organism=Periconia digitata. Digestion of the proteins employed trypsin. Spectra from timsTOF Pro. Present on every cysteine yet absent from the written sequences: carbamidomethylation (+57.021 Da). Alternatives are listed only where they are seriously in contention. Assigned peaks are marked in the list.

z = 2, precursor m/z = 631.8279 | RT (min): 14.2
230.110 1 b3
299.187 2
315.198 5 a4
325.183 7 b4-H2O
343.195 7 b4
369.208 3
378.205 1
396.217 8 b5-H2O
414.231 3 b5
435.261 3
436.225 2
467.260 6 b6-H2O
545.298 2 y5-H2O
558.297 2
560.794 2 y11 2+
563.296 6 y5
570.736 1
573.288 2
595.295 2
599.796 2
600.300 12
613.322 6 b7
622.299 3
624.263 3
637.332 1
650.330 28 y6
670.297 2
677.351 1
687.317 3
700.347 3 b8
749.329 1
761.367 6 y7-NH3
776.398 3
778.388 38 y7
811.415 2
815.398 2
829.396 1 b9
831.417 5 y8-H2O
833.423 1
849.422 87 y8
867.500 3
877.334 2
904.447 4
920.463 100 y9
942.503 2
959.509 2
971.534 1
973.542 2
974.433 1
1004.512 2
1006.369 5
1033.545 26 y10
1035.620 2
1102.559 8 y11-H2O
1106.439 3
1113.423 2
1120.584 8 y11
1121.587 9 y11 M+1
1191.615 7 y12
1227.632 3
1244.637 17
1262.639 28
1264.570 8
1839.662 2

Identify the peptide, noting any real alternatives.
* AASLAAQSELSSK - 0.99

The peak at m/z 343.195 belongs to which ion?
m/z 343.195, ion b4, the first 4 residues (AASL), charge 1+.

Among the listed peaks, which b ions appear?
b3, b4, b5, b7, b8 and b9.

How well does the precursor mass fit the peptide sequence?
Against the calculated m/z of 631.8330, the error is -8.0 ppm.